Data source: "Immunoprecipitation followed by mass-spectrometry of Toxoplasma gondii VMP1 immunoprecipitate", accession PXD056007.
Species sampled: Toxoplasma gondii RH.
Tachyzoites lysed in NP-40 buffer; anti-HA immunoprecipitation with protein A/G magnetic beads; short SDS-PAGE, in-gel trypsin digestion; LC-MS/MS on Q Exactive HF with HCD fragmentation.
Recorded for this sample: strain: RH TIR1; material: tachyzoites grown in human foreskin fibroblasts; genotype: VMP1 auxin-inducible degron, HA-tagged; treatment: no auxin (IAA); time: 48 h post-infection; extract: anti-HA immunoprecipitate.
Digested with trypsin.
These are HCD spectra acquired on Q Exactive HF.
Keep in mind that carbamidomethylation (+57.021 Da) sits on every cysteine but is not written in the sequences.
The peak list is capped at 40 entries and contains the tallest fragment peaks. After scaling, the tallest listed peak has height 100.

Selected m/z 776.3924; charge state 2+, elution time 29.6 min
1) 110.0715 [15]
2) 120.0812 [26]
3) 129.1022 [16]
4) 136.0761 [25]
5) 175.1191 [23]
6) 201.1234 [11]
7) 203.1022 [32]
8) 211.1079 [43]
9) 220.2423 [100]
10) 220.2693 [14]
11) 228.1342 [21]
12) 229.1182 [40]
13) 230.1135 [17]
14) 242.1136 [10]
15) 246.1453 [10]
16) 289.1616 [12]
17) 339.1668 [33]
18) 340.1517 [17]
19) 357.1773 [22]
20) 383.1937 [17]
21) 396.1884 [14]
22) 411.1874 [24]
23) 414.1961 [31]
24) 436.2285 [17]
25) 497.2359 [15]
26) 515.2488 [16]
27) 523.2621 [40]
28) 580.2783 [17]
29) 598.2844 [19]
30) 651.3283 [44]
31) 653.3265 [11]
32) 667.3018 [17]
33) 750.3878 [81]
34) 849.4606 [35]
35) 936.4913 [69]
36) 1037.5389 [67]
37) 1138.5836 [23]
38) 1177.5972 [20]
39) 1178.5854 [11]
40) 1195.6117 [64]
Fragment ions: {"750.39": "y6", "936.49": "y8", "1037.54": "y9", "1195.61": "y11", "651.33": "y5", "211.11": "b2-H2O", "523.26": "y4", "229.12": "b2", "849.46": "y7", "339.17": "b3-H2O", "203.10": "internal-TT", "414.20": "b4", "120.08": "imm F", "175.12": "y1", "1138.58": "y10", "357.18": "b3", "228.13": "internal-VQ", "1177.60": "y11-H2O", "598.28": "b6-H2O", "230.11": "internal-TQ", "436.23": "y3", "340.15": "b3-NH3", "515.25": "b5", "497.24": "b5-H2O", "396.19": "b4-H2O", "289.16": "y2", "1178.59": "y11-NH3", "653.33": "y12-H2O++", "201.12": "a2"}
Matches:
1. (fo)-VTQGTTSVVQSFNR - moderate, 75%
2. VT(fo)QGTTSVVQSFNR - very low, 15%